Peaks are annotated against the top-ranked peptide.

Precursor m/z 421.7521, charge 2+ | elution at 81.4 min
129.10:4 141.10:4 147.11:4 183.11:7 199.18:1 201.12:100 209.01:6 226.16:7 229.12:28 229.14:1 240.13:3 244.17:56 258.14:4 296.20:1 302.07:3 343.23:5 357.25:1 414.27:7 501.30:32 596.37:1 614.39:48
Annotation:
y1	147.11
y2	244.17
y3	357.25
y4	414.27
y5	501.30
y6	614.39
b2	229.12
y1-H2O	129.10
y2-H2O	226.16
y6-H2O	596.37
a2	201.12
internal-LSG-H2O	240.13
internal-LSG	258.14
Suggested sequence: DLLSGLPK (confident, 99%)
Modified residues: none
Molecular formula: C38H67N9O12
Bond coverage: 6 of 7
Observed mass: 841.490 Da

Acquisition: Sample conditions: organism: Liquorilactobacillus hordei; strain: TMW 1.1822; material: whole culture cells; treatment: none (single culture); time: 10 hour; medium: water kefir medium. Protein cleavage by trypsin. Instrument and fragmentation method: Q Exactive HF, HCD.